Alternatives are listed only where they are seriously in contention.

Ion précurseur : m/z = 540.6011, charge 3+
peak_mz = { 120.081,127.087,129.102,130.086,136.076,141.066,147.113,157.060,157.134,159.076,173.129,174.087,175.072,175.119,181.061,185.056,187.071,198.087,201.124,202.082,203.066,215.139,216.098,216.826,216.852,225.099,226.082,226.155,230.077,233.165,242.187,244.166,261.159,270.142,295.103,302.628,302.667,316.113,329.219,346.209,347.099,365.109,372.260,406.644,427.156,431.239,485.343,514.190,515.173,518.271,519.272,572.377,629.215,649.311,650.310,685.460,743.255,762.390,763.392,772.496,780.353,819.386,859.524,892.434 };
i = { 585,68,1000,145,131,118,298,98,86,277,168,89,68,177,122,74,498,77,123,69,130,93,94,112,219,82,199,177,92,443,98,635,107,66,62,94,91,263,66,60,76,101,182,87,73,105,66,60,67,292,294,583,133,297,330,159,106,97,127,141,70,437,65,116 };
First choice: QNSDSDNSSISLKPK (secure)
Chemical formula: C65H110N20O28
Calculated mass: 1618.7798 Da
Intensity explained: 37%
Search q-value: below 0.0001
Protein match: Serine/threonine-protein phosphatase PGAM5, mitochondrial (A0A068Y3Q2)
Location: 65-79
Stretches of unproven order: Q1-N7
Matched peaks:
y1-H2O	129.102
y1-NH3	130.086
y1	147.113
b2-H2O	225.099
b2-NH3	226.082
y2-H2O	226.155
y2	244.166
int(SLK)	329.219
y3	372.260
b4-H2O	427.156
y4	485.343
b5-H2O	514.190
b5-NH3	515.173
y5	572.377
b6-H2O	629.215
y6	685.460
b7-H2O	743.255
y7	772.496
y8	859.524

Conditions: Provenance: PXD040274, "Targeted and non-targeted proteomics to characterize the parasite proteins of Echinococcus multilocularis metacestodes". The sample material stems from Echinococcus multilocularis. Sample conditions: material: metacestode vesicle tissue; method: nanoLC C18, Q Exactive, data-dependent label-free. Peptides were produced with trypsin as the protease. For these spectra the fragmentation method was HCD.